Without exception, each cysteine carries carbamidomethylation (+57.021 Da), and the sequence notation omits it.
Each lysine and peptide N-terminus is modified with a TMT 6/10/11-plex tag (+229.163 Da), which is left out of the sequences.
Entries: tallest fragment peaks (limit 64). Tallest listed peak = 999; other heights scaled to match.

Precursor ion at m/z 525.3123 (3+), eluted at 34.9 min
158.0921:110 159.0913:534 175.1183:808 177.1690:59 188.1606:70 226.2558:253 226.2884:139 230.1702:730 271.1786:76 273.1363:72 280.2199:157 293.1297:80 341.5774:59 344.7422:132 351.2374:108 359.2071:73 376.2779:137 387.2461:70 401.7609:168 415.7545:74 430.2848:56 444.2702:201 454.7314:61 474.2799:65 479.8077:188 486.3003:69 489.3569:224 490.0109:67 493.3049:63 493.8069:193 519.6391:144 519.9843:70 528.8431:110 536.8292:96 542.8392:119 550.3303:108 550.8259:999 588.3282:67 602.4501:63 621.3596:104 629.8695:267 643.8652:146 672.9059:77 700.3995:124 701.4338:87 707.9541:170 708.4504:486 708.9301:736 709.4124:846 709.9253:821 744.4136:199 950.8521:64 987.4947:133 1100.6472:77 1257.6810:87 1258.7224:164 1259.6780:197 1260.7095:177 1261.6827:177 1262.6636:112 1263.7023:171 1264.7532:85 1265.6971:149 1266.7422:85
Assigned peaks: 175.1183 y1 +R | 474.2799 y3 +WL | 588.3282 y4 +N | 744.4136 y6 +GV | 987.4947 y8 +NE | 351.2374 b2++ +KN | 415.7545 b3++ +E | 444.2702 b4++ +G | 493.8069 b5++ +V | 1100.6472 b6 +N | 550.8259 b6++ | 643.8652 b7++ +W | 700.3995 b8++ +L | 158.0921 y1-NH3 | 271.1786 y2-NH3 | 519.6391 precursor-NH3+++ | 159.0913 W immonium | 230.1702 intact tag
Putative peptide: KNEGVNWLR (0.99)
Explained intensity: 38%; Neutral mass: 1572.915 Da; Residues whose order the peaks leave open: none

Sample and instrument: The sample material stems from Homo sapiens. Conditions of this sample: strain: SaOS-2; material: osteosarcoma cells; tmt mix: MST4 overexpression and empty vector control, three replicates each. Proteolysis was carried out with trypsin. The instrument in this experiment was Orbitrap Fusion; ions were fragmented by HCD.